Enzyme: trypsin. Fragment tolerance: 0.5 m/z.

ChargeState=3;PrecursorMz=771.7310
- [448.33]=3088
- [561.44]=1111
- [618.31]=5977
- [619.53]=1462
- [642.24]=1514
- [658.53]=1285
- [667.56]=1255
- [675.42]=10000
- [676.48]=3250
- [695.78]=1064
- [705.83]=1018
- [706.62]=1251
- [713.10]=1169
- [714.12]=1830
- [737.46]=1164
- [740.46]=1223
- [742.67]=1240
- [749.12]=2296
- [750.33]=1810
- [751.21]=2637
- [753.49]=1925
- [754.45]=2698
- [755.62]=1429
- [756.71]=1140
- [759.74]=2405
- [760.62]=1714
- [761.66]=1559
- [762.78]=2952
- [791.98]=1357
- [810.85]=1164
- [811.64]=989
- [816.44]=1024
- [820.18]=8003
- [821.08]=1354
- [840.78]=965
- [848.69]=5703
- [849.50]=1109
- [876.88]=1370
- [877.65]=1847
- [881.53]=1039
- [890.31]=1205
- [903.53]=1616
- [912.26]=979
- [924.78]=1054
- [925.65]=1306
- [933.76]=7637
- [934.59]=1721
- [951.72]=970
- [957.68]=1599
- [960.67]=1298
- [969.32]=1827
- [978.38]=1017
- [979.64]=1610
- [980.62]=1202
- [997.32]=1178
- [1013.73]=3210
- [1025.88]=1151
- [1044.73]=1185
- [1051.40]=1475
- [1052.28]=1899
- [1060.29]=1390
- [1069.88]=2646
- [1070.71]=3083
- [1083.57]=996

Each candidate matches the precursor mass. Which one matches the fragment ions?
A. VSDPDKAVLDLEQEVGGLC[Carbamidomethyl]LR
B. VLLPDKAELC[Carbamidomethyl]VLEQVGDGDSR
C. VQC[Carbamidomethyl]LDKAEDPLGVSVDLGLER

Select A (VSDPDKAVLDLEQEVGGLC[Carbamidomethyl]LR).

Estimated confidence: almost certain
Ions assigned:
y3	448.33
y4	561.44
y5	618.31
b6 or b12++	642.24
y6	675.42
y6 13C	676.48
b13++	705.83
b15++	820.18
b16++	848.69
b17++	876.88
y8	903.53
b9	925.65
b18++	933.76
b19++	1013.73